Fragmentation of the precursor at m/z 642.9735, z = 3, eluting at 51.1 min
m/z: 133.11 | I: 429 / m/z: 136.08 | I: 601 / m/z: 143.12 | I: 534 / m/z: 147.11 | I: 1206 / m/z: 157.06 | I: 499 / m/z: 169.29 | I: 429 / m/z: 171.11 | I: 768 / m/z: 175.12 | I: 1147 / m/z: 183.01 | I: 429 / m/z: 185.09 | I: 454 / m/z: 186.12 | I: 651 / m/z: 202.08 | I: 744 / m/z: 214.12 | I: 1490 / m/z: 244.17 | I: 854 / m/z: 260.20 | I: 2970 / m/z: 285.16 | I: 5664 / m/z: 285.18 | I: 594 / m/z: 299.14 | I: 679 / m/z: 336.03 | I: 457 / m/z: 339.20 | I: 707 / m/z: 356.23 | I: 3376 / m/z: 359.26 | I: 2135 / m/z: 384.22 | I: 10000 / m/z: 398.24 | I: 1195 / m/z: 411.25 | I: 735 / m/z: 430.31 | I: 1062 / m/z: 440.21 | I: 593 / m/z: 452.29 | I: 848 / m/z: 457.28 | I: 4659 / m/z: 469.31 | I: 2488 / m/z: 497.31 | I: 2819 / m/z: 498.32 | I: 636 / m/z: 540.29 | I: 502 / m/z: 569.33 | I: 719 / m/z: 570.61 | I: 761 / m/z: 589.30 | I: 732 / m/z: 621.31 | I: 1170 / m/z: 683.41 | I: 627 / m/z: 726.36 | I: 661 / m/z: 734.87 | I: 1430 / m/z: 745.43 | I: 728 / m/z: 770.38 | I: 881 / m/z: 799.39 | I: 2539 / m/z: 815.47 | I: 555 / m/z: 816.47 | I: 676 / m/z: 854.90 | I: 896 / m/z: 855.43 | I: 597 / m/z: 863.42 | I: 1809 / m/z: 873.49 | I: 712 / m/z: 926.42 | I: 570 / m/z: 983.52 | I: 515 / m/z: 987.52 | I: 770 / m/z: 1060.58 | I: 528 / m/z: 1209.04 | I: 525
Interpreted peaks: [(175.12, "y1"), (411.25, "y3"), (540.29, "y4"), (770.38, "y6"), (621.31, "y9^2"), (734.87, "y11^2"), (799.39, "y12^2"), (863.42, "y13^2"), (202.08, "b2"), (726.36, "y11-NH3^2"), (854.90, "y13-NH3^2")]
Possible sequences:
#1 SNQEQVREWTEEHVR (confident)
Mods: none
Calculated mass: 1925.8980 Da
Error: +0.3 ppm
Measured neutral mass: 1925.899 Da
Order not shown by the fragments: S1-N2, Q5-V6, R7-W9, T10-E11, H13-V14
Probably mixed in: AVENGASAIVAER (2+), giving b2 171.11, y7 745.43, y8 816.47, b11 983.52, y10 987.52

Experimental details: Biological source: Bacillus atrophaeus ATCC 9372. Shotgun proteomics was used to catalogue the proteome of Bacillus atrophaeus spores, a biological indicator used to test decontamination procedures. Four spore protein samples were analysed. Spore proteins briefly migrated on SDS-PAGE, excised as a single band, trypsin digested, and analysed by LC-MS/MS on a Q Exactive HF. Sample details: strain: ATCC 9372; material: spores; extract: SDS-PAGE single band, trypsin digest. Proteins were proteolysed with trypsin. The data come from Q Exactive HF.